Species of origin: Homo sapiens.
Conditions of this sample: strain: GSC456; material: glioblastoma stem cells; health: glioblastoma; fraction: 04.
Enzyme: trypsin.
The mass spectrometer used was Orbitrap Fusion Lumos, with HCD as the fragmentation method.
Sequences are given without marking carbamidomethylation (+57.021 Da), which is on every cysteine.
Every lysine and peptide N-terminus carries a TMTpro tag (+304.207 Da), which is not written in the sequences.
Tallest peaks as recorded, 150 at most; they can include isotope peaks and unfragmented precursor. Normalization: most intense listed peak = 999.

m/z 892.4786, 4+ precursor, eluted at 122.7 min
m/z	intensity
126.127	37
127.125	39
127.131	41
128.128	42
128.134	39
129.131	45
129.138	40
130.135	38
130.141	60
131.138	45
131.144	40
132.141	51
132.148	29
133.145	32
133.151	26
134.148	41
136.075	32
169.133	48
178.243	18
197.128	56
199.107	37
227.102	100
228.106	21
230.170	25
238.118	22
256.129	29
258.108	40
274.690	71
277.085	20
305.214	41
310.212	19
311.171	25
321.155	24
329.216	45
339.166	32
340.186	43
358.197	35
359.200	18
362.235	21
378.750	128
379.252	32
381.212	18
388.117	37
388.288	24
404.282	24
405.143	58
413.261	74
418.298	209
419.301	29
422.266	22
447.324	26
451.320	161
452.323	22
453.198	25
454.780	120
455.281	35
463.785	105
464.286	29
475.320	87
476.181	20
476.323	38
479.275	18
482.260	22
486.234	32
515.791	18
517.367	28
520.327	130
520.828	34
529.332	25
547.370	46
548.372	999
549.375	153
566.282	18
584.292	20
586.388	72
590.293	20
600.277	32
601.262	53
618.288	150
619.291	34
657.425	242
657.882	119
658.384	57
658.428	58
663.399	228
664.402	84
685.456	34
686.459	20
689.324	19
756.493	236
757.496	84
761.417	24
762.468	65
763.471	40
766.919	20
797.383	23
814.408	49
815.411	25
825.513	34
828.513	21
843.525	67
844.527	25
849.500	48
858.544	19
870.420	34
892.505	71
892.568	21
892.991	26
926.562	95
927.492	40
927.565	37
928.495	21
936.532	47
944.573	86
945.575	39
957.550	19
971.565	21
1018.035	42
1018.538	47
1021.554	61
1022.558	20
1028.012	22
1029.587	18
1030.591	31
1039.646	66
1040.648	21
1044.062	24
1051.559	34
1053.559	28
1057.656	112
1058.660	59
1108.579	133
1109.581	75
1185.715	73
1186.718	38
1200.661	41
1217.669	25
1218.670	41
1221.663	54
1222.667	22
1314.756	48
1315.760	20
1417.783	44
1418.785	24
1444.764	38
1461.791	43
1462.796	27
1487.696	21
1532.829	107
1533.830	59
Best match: LPAAVSTLQEM[Oxidation]APGTTFNPVIGDSSVDPK [99%]
PTMs: oxidation on M11; Theoretical neutral mass: 3565.8835 Da; Intensity explained: 67%; Bond coverage: 21 of 28; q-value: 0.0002; Measured neutral mass: 3565.885 Da
Annotation:
126.127 → reporter
127.125 → reporter
127.131 → reporter
128.128 → reporter
128.134 → reporter
129.131 → reporter
129.138 → reporter
130.135 → reporter
130.141 → reporter
131.138 → reporter
131.144 → reporter
132.141 → reporter
132.148 → reporter
133.145 → reporter
133.151 → reporter
134.148 → reporter
169.133 → int(PV-CO)
197.128 → int(PV)
238.118 → int(PGT-H2O)
256.129 → int(PGT)
258.108 → int(QE)
274.690 → y2^2
277.085 → int(EM[Oxidation])
305.214 → whole tag
310.212 → int(PVI)
311.171 → int(NPV)
405.143 → int(QEM[Oxidation])
418.298 → b1
419.301 → b1 M+1
451.320 → y1
452.323 → y1 M+1
476.181 → int(QEM[Oxidation]A)
482.260 → int(PVIGD)
548.372 → y2
549.375 → y2 M+1
586.388 → b3
618.288 → int(PGTTFN)
619.291 → int(PGTTFN) M+1
657.425 → b4
658.428 → b4 M+1
663.399 → y3
664.402 → y3 M+1
756.493 → b5
757.496 → b5 M+1
762.468 → y4
763.471 → y4 M+1
825.513 → b6-H2O
843.525 → b6
844.527 → b6 M+1
849.500 → y5
926.562 → b7-H2O
927.565 → b7-H2O M+1
936.532 → y6
944.573 → b7
945.575 → b7 M+1
1018.035 → y17^2
1018.538 → y17^2 M+1
1039.646 → b8-H2O
1040.648 → b8-H2O M+1
1051.559 → y7
1053.559 → y18^2
1057.656 → b8
1058.660 → b8 M+1
1108.579 → y8
1109.581 → y8 M+1
1185.715 → b9
1186.718 → b9 M+1
1221.663 → y9
1222.667 → y9 M+1
1314.756 → b10
1315.760 → b10 M+1
1417.783 → y11
1418.785 → y11 M+1
1444.764 → b11-NH3
1461.791 → b11
1462.796 → b11 M+1
1532.829 → b12
1533.830 → b12 M+1